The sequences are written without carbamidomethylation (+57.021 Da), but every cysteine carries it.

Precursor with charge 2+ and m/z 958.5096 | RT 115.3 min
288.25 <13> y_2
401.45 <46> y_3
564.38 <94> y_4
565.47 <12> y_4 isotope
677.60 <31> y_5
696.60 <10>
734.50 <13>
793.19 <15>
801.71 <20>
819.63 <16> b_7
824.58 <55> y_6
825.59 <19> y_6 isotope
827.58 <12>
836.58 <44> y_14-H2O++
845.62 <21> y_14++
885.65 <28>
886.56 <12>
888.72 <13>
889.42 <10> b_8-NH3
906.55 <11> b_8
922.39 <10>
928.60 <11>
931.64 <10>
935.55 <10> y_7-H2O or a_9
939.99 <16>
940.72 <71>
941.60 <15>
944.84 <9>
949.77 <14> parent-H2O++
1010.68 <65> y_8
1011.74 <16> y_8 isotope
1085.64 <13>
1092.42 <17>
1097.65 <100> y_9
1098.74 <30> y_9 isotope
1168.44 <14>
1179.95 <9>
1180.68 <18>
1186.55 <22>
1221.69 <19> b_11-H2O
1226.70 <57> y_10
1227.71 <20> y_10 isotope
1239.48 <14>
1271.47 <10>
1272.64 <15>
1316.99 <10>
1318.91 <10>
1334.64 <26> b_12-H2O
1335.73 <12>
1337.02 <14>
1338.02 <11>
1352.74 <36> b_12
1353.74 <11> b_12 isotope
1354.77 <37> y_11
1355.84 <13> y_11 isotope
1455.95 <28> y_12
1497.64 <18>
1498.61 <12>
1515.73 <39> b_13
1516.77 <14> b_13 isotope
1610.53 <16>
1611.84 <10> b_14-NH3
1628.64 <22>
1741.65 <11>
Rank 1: ILSFTQESGEFLYILR
Estimated probability: 0.99
Close rivals: nothing close
Modified residues: none; Chemical formula: C90H138N20O26; Precursor mass error: -2.3 ppm; Share of listed intensity explained: 63%; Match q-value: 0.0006; Protein match: Outer spore wall assembly protein SHE10 (SHE10, P53075); Species: Saccharomyces cerevisiae; Observed mass: 1915.005 Da; Residues whose order the peaks leave open: S3-F4, G9-E10, L15-R16

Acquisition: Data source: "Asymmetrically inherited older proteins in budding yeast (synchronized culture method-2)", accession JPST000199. Material from Saccharomyces cerevisiae was analysed. Sample conditions: run type: fraction series; material: mother cells; time: one synchronized cell cycle from virgin G1 cells; fraction: 5. Proteolysis was carried out with trypsin. Instrument | LTQ Orbitrap. Low-resolution MS/MS; allow 0.5 m/z on fragment masses.